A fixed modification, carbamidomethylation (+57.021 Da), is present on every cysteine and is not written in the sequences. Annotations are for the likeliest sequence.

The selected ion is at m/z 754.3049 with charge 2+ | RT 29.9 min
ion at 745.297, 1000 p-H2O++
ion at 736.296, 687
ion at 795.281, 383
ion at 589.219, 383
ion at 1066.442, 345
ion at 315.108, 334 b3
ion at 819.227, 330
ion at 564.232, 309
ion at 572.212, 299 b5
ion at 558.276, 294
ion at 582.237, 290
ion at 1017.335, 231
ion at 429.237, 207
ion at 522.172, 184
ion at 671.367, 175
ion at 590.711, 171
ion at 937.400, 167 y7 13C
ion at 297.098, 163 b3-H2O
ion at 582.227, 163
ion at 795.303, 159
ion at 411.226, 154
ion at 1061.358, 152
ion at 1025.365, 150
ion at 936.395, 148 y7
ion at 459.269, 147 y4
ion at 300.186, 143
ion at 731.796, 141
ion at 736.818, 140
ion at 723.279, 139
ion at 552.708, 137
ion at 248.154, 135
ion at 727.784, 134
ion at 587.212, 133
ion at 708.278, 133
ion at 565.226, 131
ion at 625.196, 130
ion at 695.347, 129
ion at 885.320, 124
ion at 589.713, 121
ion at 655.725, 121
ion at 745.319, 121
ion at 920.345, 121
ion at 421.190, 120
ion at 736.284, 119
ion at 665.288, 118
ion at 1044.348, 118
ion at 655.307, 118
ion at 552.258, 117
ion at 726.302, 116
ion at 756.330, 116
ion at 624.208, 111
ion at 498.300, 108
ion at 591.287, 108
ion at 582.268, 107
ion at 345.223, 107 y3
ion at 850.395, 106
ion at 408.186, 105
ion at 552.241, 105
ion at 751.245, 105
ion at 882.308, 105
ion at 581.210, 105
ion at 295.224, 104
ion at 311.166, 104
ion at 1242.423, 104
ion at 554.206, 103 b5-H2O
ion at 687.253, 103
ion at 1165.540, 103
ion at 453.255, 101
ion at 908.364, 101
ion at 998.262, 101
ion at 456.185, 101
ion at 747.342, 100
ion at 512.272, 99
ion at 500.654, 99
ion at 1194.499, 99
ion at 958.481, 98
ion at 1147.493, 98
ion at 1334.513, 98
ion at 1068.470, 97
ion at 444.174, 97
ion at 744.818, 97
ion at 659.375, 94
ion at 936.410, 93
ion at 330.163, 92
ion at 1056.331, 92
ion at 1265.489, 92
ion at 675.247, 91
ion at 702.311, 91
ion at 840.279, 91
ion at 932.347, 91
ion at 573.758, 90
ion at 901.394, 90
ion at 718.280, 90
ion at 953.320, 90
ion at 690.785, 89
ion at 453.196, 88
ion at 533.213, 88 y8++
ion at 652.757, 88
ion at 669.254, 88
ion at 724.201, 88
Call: GPCQES(+79.97)FYNLGR (leaning) / GPCQESFY(+79.97)NLGR (doubtful)
The fragments leave the site open.

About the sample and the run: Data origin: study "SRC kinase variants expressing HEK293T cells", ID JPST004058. The sample was sourced from Homo sapiens. Conditions of this sample: strain: HEK293T; material: cell lysate; extract: TiO2 phosphopeptide enrichment. Proteolysis: trypsin.